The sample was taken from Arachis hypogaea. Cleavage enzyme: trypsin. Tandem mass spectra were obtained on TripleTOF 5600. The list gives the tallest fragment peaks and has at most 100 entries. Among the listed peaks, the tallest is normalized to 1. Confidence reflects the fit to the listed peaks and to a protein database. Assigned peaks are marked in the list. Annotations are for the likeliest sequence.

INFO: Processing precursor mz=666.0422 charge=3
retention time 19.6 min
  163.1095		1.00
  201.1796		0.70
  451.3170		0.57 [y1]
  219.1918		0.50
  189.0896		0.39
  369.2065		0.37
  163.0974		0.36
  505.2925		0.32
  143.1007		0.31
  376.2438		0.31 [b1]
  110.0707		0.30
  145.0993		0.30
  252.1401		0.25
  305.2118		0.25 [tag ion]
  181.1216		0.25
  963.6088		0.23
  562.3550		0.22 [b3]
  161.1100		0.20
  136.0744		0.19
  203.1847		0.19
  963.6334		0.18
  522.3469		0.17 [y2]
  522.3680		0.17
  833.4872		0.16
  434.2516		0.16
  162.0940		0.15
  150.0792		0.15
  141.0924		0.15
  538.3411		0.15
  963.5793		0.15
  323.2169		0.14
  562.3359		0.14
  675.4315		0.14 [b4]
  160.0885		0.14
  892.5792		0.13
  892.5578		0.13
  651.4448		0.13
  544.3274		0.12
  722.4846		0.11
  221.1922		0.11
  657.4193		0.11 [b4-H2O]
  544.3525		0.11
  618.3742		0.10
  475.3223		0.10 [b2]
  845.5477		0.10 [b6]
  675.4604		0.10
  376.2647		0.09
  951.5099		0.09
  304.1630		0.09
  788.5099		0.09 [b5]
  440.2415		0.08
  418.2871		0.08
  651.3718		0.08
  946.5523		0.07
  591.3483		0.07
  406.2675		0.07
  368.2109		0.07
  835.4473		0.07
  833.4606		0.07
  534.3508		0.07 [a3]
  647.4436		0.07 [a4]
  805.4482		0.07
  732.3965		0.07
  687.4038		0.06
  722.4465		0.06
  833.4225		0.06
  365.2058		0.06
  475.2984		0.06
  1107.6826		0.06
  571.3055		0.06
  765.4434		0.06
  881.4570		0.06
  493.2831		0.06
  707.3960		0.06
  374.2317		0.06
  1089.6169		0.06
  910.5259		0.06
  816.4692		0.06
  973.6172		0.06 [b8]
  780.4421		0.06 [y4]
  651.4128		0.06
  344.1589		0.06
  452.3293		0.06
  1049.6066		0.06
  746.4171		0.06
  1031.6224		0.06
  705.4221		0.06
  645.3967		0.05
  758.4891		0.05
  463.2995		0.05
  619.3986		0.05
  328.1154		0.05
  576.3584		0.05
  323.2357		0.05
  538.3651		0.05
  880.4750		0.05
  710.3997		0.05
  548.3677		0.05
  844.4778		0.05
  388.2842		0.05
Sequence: [iTRAQ8plex]-AVSLLGAGENEEAK[iTRAQ8plex]
Confidence: fairly high, 90%
Precursor error: -2.5 ppm
Observed mass: 1995.105 Da